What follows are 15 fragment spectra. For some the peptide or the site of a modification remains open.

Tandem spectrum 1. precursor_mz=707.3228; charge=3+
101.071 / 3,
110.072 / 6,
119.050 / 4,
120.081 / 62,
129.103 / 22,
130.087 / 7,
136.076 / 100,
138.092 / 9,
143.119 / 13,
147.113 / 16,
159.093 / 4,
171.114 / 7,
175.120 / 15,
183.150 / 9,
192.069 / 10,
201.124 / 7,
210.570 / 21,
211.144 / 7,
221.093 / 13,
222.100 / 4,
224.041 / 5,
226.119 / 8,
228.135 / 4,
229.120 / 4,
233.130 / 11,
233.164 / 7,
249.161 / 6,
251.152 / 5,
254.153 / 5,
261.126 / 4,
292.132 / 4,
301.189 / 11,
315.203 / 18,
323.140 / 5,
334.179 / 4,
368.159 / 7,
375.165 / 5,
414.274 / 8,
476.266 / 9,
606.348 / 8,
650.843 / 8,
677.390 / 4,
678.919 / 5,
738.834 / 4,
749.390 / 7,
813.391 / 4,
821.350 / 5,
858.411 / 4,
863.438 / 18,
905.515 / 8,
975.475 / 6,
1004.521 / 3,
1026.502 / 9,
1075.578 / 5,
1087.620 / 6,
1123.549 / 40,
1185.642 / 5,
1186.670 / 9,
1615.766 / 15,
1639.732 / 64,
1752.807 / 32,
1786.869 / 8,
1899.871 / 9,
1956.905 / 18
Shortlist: none found

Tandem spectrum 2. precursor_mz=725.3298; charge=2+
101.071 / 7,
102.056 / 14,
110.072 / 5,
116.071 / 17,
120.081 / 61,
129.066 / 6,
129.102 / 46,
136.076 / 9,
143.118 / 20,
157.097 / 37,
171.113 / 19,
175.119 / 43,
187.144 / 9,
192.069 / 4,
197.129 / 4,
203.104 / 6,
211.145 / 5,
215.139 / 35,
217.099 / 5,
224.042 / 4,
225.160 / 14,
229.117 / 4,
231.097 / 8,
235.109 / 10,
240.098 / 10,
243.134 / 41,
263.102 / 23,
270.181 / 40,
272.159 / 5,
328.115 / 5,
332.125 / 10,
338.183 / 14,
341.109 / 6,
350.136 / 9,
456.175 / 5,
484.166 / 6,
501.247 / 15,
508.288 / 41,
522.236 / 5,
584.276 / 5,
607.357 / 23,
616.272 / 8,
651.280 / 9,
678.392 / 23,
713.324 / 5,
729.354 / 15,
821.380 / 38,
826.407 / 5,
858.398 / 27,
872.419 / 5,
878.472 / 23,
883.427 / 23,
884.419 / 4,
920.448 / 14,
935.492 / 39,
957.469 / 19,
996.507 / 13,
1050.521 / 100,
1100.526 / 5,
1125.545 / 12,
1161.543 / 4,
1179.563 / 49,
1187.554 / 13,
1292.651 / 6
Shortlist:
1. FDSE[Methyl]VEIDYYR (prob. 0.90)
Stretches of unproven order: F1-D2
Ion assignments: 120.081 [Imm-F] | 175.119 [y1] | 858.398 [y6] | 263.102 [b2] | 957.469 [y7] | 501.247 [y3] | 729.354 [y5] | 338.183 [y2] | 102.056 [Imm-E] | 1187.554 [y9] | 235.109 [a2] | 332.125 [b3-H2O] | 350.136 [b3] | 136.076 [Imm-Y] | 616.272 [y4] | 1100.526 [y8]

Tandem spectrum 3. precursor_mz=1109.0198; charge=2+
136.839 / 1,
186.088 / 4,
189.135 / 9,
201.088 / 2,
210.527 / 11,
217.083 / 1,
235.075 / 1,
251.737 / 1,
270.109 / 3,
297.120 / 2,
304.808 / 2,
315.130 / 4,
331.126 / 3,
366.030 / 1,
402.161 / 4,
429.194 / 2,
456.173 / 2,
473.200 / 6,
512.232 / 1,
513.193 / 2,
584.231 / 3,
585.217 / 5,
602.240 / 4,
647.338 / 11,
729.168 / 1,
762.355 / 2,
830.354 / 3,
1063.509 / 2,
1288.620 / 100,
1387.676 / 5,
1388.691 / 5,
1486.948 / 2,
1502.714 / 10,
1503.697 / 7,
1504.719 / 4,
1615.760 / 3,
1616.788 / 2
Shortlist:
1. ASENAEIDVPQAMVDTELDR[Methyl] (prob. 0.60)
2. ASENAEIDVPQAMVDTE[Methyl]LDR (prob. 0.20)
3. ASENAEIDVPQAMVDTELD[Methyl]R (prob. 0.10)
Ion assignments, assuming the first: 1288.620 [y11] | 647.338 [y5] | 1502.714 [y13] | 189.135 [y1] | 473.200 [b5] | 1388.691 [y12 M+1] | 1387.676 [y12] | 585.217 [b6-NH3] | 186.088 [int NA] | 602.240 [b6] | 402.161 [b4] | 315.130 [int ENA] | 584.231 [b6-H2O] | 830.354 [b8] | 331.126 [int SEN] | 270.109 [b3-H2O] | 1063.509 [y9] | 762.355 [y6] | 201.088 [int AE] | 297.120 [int ENA-H2O] | 456.173 [b5-NH3] | 217.083 [int SE]

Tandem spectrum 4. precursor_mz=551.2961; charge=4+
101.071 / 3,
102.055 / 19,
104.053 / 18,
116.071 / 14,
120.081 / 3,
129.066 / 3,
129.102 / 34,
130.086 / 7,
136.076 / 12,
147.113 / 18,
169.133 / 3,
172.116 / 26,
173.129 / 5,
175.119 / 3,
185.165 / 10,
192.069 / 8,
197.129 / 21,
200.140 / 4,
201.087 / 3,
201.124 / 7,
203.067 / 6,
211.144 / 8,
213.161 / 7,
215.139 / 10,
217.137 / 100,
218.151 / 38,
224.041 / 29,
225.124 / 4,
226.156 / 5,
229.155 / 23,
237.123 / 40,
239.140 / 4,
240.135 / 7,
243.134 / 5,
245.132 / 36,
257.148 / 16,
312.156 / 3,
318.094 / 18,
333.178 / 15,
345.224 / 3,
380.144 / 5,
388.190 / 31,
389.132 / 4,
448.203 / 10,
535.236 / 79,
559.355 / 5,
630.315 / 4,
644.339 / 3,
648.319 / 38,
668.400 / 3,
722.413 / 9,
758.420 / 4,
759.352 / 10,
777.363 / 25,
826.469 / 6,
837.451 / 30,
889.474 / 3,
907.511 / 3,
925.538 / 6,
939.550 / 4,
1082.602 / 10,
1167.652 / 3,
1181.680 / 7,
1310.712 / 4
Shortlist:
1. MIE[Methyl]IEKPKIETVEISDDAK (prob. 0.85)
2. another sequence or form (prob. 0.15)
Stretches of unproven order: M1-I2, I4-E5, P7-V12
Ion assignments: 217.137 [a2] | 535.236 [y5] | 218.151 [y2] | 648.319 [y6] | 245.132 [b2] | 129.102 [y1-H2O] | 388.190 [b3] | 837.451 [b7-H2O] | 777.363 [y7] | 229.155 [int IE[Methyl]-CO] | 102.055 [Imm-E] | 147.113 [y1] | 104.053 [Imm-M] | 318.094 [int SDD] | 257.148 [int IE[Methyl]] | 333.178 [y3] | 215.139 [int IE-CO] | 759.352 [y7-H2O] | 448.203 [y4] | 201.124 [y2-NH3] | 130.086 [y1-NH3] | 203.067 [int SD] | 243.134 [int IE] | 226.156 [int KP] | 389.132 [int SDDA] | 758.420 [b6] | 239.140 [int IE[Methyl]-H2O] | 200.140 [y2-H2O] | 225.124 [int IE-H2O] | 630.315 [b5] | 668.400 [int PKIETV]

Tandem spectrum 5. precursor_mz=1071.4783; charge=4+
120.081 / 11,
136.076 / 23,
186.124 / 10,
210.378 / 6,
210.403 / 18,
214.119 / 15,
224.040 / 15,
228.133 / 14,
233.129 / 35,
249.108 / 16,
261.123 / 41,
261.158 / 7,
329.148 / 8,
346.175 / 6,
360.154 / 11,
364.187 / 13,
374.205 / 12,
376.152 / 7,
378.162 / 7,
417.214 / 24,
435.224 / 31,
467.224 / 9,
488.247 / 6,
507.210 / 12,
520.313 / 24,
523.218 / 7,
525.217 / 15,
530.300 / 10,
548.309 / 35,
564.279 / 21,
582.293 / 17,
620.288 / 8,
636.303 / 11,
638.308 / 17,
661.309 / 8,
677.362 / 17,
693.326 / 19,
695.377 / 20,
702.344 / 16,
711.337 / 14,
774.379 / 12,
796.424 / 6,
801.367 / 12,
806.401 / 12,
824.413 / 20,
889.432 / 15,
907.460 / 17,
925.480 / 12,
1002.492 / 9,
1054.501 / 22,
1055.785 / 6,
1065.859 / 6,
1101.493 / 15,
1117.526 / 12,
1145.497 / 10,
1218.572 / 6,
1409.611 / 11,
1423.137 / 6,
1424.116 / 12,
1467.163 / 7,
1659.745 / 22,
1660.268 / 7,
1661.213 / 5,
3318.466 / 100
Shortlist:
1. FDPYINVDPGTMSPYQ[Ammonia-loss]HGEVFVTDDGAETDLDLGHYER (prob. 0.20)
2. FDPYIN[Ammonia-loss]VDPGTMSPYQHGEVFVTDDGAETDLDLGHYER (prob. 0.15)
3. another sequence or form (prob. 0.65)
Ion assignments, assuming the first: 136.076 [Imm-Y] | 1101.493 [b10-NH3] | 889.432 [y7] | 1424.116 [b26-H2O(2+)] | 774.379 [y6] | 1117.526 [y9] | 636.303 [b5] | 360.154 [b3] | 120.081 [Imm-F] | 1145.497 [y31(3+)] | 1002.492 [y8] | 467.224 [y3] | 661.309 [y5] | 523.218 [b4] | 1467.163 [y26(2+)] | 1218.572 [y10] | 1055.785 [y28(3+)]

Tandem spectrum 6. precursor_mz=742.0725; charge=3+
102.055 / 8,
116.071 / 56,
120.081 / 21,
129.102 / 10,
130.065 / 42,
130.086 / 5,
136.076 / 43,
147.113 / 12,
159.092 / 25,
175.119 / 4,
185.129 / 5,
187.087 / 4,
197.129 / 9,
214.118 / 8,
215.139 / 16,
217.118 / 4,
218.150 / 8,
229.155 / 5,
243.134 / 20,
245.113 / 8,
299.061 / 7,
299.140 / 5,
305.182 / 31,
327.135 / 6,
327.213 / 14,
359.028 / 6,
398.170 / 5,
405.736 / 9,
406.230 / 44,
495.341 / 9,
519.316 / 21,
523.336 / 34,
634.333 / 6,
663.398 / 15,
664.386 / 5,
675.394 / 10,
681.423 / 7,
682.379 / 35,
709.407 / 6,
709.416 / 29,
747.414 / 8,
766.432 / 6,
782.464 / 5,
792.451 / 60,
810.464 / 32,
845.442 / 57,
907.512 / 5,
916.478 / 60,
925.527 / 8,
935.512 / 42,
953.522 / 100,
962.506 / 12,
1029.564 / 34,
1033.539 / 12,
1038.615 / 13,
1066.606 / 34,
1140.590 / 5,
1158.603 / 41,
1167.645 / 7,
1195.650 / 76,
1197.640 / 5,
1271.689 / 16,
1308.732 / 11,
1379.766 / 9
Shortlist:
1. RGIPVWTE[Methyl]IELAYYLTSAK (prob. 0.90)
Stretches of unproven order: R1-I3, P4-V5
Ion assignments: 953.522 [b8] | 1195.650 [b10] | 792.451 [b7-H2O] | 916.478 [y8] | 845.442 [y7] | 406.230 [y4] | 136.076 [Imm-Y] | 935.512 [b8-H2O] | 1158.603 [y10] | 682.379 [y6] | 1066.606 [b9] | 523.336 [b5] | 1029.564 [y9] | 810.464 [b7] | 305.182 [y3] | 709.416 [b6] | 159.092 [Imm-W] | 519.316 [y5] | 243.134 [int IE] | 1271.689 [y11] | 215.139 [int LT] | 327.213 [b3] | 1038.615 [a9] | 147.113 [y1] | 1308.732 [b11] | 129.102 [y1-H2O] | 495.341 [a5] | 197.129 [int PV] | 405.736 [b7(2+)] | 1379.766 [b12] | 218.150 [y2] | 925.527 [a8] | 102.055 [Imm-E] | 245.113 [int TE[Methyl]] | 681.423 [a6] | 327.135 [int YY] | 398.170 [int AYY] | 782.464 [a7] | 130.086 [y1-NH3] | 299.140 [int YY-CO] | 1140.590 [y10-H2O] | 185.129 [int LA] | 217.118 [int TE[Methyl]-CO]

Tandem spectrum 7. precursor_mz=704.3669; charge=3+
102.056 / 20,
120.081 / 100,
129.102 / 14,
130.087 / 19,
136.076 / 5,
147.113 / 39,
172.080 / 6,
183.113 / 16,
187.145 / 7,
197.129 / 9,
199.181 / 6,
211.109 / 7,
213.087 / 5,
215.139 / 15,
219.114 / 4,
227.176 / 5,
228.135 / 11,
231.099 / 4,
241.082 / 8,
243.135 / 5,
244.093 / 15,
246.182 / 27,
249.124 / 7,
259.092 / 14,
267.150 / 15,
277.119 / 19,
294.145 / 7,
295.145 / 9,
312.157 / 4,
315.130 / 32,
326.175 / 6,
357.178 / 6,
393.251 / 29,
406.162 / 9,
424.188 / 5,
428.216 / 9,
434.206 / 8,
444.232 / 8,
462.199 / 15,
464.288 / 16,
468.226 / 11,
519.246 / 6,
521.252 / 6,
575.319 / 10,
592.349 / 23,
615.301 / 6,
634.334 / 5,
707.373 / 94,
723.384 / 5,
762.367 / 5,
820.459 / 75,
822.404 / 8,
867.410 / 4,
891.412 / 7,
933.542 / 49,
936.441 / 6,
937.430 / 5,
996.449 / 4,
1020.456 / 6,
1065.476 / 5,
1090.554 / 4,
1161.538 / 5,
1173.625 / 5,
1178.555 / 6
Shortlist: no reliable match

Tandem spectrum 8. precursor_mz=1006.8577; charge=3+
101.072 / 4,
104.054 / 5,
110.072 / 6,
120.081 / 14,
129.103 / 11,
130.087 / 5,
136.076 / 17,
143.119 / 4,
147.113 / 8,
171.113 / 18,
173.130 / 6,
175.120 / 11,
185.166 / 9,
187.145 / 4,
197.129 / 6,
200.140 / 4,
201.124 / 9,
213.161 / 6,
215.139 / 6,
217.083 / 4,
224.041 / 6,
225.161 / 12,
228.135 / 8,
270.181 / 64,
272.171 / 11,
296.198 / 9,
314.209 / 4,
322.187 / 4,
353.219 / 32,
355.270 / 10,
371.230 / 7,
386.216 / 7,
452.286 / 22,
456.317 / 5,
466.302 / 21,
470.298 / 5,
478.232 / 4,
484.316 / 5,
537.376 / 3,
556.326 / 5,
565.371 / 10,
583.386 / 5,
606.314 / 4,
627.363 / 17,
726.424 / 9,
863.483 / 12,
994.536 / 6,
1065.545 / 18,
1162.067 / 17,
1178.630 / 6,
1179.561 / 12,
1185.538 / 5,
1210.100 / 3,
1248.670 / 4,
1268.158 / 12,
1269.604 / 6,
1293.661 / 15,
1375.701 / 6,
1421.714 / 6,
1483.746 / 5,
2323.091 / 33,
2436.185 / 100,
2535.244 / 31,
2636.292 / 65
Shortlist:
1. IGVLTVLN[Ammonia-loss]GTTDEETAKDIAMHVAAVNPR (prob. 0.60)
2. another sequence or form (prob. 0.40)
Ion assignments: 2436.185 [y23] | 2636.292 [y25] | 270.181 [b3] | 2323.091 [y22] | 2535.244 [y24] | 466.302 [b5-H2O] | 171.113 [b2] | 1065.545 [y10] | 1162.067 [y22(2+)] | 627.363 [y6] | 1293.661 [y12] | 863.483 [y8] | 272.171 [y2] | 175.120 [y1] | 565.371 [b6-H2O] | 726.424 [y7] | 185.166 [int VL-CO] | 201.124 [int TV] | 296.198 [int VLT-H2O] | 386.216 [y3] | 371.230 [int GVLT] | 110.072 [Imm-H] | 173.130 [int TV-CO] | 994.536 [y9] | 197.129 [int LT-H2O] | 215.139 [int LT] | 213.161 [int VL] | 1178.630 [y11] | 484.316 [b5] | 104.054 [Imm-M] | 583.386 [b6] | 556.326 [y5] | 456.317 [a5] | 217.083 [int TD] | 314.209 [int VLT] | 200.140 [int AK] | 143.119 [a2] | 187.145 [int LT-CO] | 1210.100 [y23-NH3(2+)]

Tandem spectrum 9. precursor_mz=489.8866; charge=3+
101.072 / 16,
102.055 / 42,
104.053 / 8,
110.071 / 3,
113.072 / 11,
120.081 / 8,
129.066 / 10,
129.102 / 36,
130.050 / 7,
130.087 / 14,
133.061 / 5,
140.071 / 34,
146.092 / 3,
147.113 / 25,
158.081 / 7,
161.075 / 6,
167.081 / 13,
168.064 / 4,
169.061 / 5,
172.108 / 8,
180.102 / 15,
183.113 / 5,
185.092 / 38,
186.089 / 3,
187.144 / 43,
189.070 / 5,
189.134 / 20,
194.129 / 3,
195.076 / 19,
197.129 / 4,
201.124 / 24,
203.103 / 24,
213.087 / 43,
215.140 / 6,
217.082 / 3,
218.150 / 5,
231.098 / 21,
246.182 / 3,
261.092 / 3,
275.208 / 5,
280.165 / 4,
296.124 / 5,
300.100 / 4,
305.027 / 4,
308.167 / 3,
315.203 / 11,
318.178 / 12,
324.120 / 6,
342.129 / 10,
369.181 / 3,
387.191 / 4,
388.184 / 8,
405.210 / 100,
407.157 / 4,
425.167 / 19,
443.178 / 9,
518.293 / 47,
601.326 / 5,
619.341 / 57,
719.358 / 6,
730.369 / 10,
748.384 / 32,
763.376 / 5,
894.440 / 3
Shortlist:
1. AGQGMEMTEDE[Methyl]KK (prob. 0.15)
2. AGQGMEMTE[Methyl]DEKK (prob. 0.15)
3. AGQGMEMTED[Methyl]EKK (prob. 0.10)
4. another sequence or form (prob. 0.60)
Ion assignments, assuming the first: 102.055 [Imm-E] | 129.102 [y1-H2O] | 147.113 [y1] | 201.124 [y3-NH3(2+)] | 101.072 [a2] | 130.087 [y1-NH3] | 129.066 [b2] | 104.053 [Imm-M] | 275.208 [y2] | 763.376 [y6]

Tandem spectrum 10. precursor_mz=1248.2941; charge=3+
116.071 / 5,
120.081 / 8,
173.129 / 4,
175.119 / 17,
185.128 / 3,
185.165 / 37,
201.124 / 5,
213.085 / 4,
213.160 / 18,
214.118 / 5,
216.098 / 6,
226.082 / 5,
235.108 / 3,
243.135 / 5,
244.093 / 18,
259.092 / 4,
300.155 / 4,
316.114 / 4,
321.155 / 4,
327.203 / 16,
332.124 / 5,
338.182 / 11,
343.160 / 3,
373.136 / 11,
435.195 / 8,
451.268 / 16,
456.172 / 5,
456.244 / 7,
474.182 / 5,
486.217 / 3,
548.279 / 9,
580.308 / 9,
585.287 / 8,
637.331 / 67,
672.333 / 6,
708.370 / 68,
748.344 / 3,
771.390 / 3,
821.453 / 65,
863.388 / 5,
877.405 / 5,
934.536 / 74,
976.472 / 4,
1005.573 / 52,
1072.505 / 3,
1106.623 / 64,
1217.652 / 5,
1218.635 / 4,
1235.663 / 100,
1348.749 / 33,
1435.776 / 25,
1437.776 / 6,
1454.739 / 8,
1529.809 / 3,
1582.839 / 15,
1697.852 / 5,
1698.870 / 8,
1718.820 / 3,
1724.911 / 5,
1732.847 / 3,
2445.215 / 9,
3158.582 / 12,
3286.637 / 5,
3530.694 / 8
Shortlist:
1. IVNEETNE[Methyl]ELIRYDLAEDFSIETAIIAGELYR (prob. 0.30)
2. IVNEETNEE[Methyl]LIRYDLAEDFSIETAIIAGELYR (prob. 0.30)
3. IVNEETNEELIR[Methyl]YDLAEDFSIETAIIAGELYR (prob. 0.15)
4. IVNEETNEELIRYDLAE[Methyl]DFSIETAIIAGELYR (prob. 0.10)
5. another sequence or form (prob. 0.15)
Ion assignments, assuming the first: 1235.663 [y11] | 934.536 [y8] | 708.370 [y6] | 637.331 [y5] | 821.453 [y7] | 1106.623 [y10] | 1005.573 [y9] | 185.165 [a2] | 1348.749 [y12] | 1435.776 [y13] | 213.160 [b2] | 244.093 [int NE] | 175.119 [y1] | 451.268 [y3] | 327.203 [b3] | 1582.839 [y14] | 3158.582 [y27] | 338.182 [y2] | 373.136 [int NEE] | 580.308 [y4] | 548.279 [int IRYD] | 2445.215 [y21] | 1454.739 [b12] | 3530.694 [y30] | 435.195 [int RYD] | 120.081 [Imm-F] | 585.287 [b5] | 456.244 [b4] | 216.098 [int TN] | 243.135 [int EL] | 1217.652 [y11-H2O] | 474.182 [int NEET] | 201.124 [int SI] | 226.082 [int NE-H2O] | 214.118 [int VN] | 316.114 [int AED] | 321.155 [y2-NH3] | 1218.635 [y11-NH3] | 173.129 [int SI-CO] | 300.155 [int DLA] | 259.092 [int EE] | 235.108 [int FS] | 343.160 [int VNE] | 1732.847 [b14] | 1072.505 [b18-NH3(2+)] | 185.128 [int LA]

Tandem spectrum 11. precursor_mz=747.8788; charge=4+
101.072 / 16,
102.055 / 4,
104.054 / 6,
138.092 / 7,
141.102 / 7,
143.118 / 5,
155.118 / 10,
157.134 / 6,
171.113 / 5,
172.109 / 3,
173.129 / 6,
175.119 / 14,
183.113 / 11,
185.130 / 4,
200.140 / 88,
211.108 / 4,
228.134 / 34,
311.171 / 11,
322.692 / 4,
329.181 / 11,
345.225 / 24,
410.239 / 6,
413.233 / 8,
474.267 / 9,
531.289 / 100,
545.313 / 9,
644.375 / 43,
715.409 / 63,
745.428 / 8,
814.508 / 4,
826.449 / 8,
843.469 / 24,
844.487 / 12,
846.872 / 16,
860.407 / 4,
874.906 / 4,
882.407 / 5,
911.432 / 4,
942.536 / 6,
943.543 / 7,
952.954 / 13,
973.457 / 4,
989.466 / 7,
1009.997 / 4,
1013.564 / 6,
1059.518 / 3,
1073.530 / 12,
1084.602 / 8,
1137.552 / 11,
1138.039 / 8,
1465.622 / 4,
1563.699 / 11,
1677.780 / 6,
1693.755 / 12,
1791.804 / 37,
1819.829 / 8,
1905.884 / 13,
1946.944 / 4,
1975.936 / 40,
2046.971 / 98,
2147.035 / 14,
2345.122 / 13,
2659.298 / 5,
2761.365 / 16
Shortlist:
1. NITVQVENEEQLQEVIAAVQALGEGIR + a calcium ion in place of two protons (+37.947 Da) (site open) (prob. 0.90)
Ion assignments: 531.289 [y5] | 2046.971 [b18] | 200.140 [a2] | 715.409 [y7] | 644.375 [y6] | 1975.936 [b17] | 1791.804 [b15] | 228.134 [b2] | 345.225 [y3] | 843.469 [y8] | 101.072 [Imm-Q] | 2761.365 [y25] | 175.119 [y1] | 2345.122 [b21] | 311.171 [b3-H2O] | 1563.699 [b13] | 329.181 [b3] | 474.267 [y4] | 826.449 [y8-NH3] | 1084.602 [y11] | 413.233 [y8-H2O(2+)] | 943.543 [y9 M+1] | 942.536 [y9] | 410.239 [b4-H2O] | 1013.564 [y10] | 157.134 [int IA-CO] | 143.118 [int AV-CO] | 171.113 [int AV] | 322.692 [y6(2+)] | 211.108 [b2-NH3] | 102.055 [Imm-E] | 185.130 [int IA]

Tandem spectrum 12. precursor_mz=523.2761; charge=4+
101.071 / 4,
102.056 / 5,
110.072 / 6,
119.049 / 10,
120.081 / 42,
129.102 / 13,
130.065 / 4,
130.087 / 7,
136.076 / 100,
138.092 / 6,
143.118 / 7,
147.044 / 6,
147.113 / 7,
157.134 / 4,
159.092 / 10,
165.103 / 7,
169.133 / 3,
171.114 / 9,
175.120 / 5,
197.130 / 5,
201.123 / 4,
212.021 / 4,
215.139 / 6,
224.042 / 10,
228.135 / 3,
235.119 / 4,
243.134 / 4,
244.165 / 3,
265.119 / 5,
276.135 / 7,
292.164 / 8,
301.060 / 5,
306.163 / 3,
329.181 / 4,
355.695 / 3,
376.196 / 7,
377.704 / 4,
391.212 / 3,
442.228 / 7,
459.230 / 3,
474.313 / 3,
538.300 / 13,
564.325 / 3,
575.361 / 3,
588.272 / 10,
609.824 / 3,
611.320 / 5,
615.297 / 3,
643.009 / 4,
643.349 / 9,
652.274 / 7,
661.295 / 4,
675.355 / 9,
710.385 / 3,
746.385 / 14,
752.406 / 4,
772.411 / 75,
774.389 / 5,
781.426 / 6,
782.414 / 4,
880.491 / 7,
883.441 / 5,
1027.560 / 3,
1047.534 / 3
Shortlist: unassigned

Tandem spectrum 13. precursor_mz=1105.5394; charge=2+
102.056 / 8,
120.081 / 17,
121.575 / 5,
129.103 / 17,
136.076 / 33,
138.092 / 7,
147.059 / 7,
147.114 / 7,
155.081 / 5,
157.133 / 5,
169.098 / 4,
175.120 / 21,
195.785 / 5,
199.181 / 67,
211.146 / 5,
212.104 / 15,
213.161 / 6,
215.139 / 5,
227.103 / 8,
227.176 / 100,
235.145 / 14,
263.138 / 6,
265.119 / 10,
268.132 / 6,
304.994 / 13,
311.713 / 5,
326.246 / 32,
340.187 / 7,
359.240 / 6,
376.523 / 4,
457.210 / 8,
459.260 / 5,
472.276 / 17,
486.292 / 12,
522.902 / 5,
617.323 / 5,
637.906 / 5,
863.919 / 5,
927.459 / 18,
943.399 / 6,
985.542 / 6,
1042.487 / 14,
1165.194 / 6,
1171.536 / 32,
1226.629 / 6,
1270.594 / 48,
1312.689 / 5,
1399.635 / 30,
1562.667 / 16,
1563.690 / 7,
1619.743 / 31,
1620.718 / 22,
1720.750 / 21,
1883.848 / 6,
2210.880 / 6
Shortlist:
1. IIVYTGYEVEDYFEEAIR isolated at M+1 (prob. 0.99)
Stretches of unproven order: G6-Y7, Y12-F13, A16-I17
Ion assignments: 227.176 [b2] | 199.181 [a2] | 1270.594 [y10] | 136.076 [Imm-Y] | 326.246 [b3] | 1171.536 [y9] | 1619.743 [y13] | 1399.635 [y11] | 1720.750 [y14] | 175.120 [y1] | 927.459 [y7] | 120.081 [Imm-F] | 235.145 [int VY-CO] | 1042.487 [y8] | 265.119 [int YT] | 102.056 [Imm-E] | 1883.848 [y15] | 263.138 [int VY] | 213.161 [int IV] | 359.240 [y3] | 617.323 [y5]

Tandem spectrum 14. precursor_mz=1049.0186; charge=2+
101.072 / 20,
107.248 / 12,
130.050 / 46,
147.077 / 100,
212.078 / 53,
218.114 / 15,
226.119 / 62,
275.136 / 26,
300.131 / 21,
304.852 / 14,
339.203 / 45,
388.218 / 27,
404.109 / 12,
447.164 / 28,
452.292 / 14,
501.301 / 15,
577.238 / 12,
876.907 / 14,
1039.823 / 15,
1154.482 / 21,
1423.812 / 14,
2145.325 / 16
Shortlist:
1. GNQM[Oxidation]PDDVNALSPQIIIGAQ (prob. 0.90)
Stretches of unproven order: G1-Q3, P5-I15
Ion assignments: 147.077 [y1] | 226.119 [int PQ] | 130.050 [y1-NH3] | 339.203 [int PQI] | 447.164 [b4] | 388.218 [y4] | 275.136 [y3] | 1154.482 [b11-NH3] | 300.131 [b3] | 101.072 [Imm-Q] | 501.301 [y5] | 218.114 [y2]

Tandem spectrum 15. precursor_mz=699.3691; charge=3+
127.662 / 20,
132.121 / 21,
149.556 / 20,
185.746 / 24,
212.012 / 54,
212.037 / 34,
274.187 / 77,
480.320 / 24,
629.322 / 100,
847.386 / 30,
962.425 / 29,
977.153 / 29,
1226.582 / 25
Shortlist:
1. LAPAVLVIEDIDSMPE[Methyl]DVR (prob. 0.25)
2. LAPAVLVIEDIDSMPED[Methyl]VR (prob. 0.15)
3. another sequence or form (prob. 0.60)
Ion assignments, assuming the first: 629.322 [y5] | 274.187 [y2] | 847.386 [y7] | 962.425 [y8] | 480.320 [int PAVLV]

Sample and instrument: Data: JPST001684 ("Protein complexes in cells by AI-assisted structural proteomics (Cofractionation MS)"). The biological material was derived from Bacillus subtilis subsp. subtilis str. 168. The peptides come from proteins digested with trypsin. Mass spectrometer: Q Exactive.